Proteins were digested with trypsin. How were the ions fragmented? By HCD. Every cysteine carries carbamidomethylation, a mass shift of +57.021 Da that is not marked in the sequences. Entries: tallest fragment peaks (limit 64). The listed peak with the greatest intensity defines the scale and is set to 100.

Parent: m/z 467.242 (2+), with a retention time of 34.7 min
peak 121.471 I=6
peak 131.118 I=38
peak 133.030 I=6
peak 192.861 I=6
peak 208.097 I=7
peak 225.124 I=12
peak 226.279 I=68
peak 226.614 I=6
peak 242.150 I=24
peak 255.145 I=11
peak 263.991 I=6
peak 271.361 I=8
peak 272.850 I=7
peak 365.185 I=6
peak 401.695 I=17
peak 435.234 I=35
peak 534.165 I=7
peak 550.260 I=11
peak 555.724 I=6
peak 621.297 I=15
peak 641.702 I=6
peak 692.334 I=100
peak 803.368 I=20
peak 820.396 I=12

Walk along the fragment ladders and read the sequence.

Precursor record: m/z 467.242 | charge 2+ | neutral mass 932.469 Da.

Stepping through the y ions from the C-terminus, beginning from water plus a proton (19.018):
y? 435.234: +416.216 = an open gap
y? 550.260: +115.026 = D
y? 621.297: +71.037 = A
y? 692.334: +71.037 = A
y? 820.396: +128.062 = Q
MH+ exceeds the last y ion by 113.08, corresponding to L/I

Together the steps give LQAAD<gap 416.216>, with each open stretch written as its mass. Any L could be I.

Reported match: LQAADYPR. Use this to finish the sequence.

416.216 Da is YPR, whose residues add up to 416.217.
Peptide mass: 932.472 Da (calculated).

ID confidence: 99%
Explained peaks: 225.12 b2-NH3, 242.15 b2, 255.15 y2-NH3, 401.70 y7-H2O(2+), 435.23 y3, 550.26 y4, 621.30 y5, 692.33 y6, 803.37 y7-NH3, 820.40 y7